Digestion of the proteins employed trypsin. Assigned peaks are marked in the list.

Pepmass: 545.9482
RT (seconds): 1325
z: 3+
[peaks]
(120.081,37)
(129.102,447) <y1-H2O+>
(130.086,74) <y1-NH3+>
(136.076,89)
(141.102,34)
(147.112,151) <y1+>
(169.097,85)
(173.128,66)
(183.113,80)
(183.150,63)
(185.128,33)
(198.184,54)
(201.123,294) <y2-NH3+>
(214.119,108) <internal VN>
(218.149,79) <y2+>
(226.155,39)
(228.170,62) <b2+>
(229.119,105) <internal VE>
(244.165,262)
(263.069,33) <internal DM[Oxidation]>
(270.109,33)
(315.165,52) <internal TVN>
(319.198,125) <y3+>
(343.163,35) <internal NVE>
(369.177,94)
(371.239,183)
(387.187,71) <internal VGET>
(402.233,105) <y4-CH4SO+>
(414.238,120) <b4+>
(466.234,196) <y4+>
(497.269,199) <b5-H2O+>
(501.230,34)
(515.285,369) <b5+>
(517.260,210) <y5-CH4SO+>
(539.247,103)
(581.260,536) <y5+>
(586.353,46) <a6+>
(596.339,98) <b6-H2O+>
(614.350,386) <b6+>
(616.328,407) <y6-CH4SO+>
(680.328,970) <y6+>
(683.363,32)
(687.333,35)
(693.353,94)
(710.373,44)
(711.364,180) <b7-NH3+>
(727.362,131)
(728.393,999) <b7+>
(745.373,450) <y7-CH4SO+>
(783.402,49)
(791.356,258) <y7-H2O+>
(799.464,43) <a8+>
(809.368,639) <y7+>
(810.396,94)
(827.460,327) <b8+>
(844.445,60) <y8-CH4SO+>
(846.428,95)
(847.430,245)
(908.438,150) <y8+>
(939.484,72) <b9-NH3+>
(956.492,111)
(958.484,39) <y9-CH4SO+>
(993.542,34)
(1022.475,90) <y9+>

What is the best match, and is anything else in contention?
* KVGETVNVEVDM[Oxidation]TAK - almost certain

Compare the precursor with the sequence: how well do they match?
Theoretical m/z 545.9468; mass error +2.6 ppm.

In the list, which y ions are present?
y1, y2, y3, y4, y5, y6, y7, y8 and y9.